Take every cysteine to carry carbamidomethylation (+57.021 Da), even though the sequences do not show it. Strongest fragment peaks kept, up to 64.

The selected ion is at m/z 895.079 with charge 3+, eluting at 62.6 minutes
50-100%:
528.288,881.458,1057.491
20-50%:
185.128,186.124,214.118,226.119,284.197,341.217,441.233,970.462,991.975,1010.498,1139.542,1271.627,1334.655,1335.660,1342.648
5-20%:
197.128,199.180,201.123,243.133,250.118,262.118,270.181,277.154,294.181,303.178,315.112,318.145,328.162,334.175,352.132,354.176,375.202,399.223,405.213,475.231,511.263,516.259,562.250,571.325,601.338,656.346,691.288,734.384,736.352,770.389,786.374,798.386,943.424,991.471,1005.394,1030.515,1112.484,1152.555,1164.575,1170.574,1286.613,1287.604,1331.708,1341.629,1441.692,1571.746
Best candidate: GIFGM[+15.9949]IYPGCPSTFEEPQQPQQR, probability 90%
PTMs: oxidation on M5
Formula: C118H175N31O37S2
Share of listed intensity explained: 40%
Cleavages seen: 10 of 22
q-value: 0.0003
Peak annotations: y2 (303.18), PGC internal (315.11), GM[+15.9949]I internal (318.15), FGM[+15.9949] internal (352.13), PQQ internal (354.18), b4 (375.20), y7²⁺ (441.23), y4-NH3 (511.26), y4 (528.29), PSTFE internal (562.25), b6-CH4SO (571.33), y5 (656.35), PSTFEE internal (691.29), b7-CH4SO (734.38), a7 (770.39), y13²⁺ (786.37), b7 (798.39), y7 (881.46), y16²⁺ (943.42), y8 (1010.50), b10 (1112.48), y9 (1139.54), y10 (1286.61), y13 (1571.75)

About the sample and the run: Proteins were proteolysed with trypsin. The measurements were made on Q Exactive HF.